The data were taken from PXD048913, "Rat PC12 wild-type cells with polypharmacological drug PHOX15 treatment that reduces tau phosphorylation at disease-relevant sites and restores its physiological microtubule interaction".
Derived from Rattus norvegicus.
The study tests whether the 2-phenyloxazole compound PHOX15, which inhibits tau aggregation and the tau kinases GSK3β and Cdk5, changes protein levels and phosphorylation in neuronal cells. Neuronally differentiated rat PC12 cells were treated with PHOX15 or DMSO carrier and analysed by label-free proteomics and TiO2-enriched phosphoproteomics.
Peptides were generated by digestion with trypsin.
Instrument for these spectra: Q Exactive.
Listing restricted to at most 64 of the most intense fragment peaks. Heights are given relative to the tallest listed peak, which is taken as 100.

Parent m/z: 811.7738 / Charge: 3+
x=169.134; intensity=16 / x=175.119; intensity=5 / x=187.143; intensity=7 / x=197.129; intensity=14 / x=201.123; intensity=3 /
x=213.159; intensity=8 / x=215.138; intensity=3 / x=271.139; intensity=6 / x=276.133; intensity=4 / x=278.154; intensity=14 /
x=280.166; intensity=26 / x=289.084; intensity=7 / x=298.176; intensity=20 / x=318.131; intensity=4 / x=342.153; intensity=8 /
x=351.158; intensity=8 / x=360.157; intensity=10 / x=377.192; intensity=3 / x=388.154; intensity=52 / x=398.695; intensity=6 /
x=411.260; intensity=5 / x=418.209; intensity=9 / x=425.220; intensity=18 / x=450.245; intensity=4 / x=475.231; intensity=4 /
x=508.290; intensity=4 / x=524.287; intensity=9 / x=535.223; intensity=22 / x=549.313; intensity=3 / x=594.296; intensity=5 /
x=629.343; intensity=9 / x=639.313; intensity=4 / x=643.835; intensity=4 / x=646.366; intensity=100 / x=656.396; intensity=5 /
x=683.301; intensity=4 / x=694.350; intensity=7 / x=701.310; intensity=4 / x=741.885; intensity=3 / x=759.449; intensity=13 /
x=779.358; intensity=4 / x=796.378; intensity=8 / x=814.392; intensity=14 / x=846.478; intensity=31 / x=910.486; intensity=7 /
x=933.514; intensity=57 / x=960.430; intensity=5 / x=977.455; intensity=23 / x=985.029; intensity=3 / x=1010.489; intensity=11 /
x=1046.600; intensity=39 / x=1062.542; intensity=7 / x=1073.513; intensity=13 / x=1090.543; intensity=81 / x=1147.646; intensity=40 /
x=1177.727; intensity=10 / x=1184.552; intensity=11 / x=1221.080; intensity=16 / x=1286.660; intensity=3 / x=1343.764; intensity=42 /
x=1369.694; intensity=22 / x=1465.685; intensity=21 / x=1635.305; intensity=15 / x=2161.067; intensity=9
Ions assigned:
int PV-CO 169.13
y1 175.12
int TL-CO 187.14
int PV 197.13
int VT 201.12
int TL 215.14
int FQ 276.13
int PVT-H2O 280.17
int PVT 298.18
b2 318.13
b6-H2O++ 342.15
b6++ 351.16
b7-H2O++ 398.70
int LPVT 411.26
y3 450.25
y4 549.31
b10++ 594.30
y5-NH3 629.34
b11++ 643.84
y5 646.37
b6-H2O 683.30
b6 701.31
y6 759.45
b7-H2O 796.38
b7 814.39
y7 846.48
y8 933.51
b8-NH3 960.43
b8 977.46
y9 1046.60
a9 1062.54
b9-NH3 1073.51
b9 1090.54
y10 1147.65
b11 1286.66
y12 1343.76
b12-H2O 1369.69
First choice: [Carbamyl]-HHGPQTLYLPVTLSSIPVFQR (fair)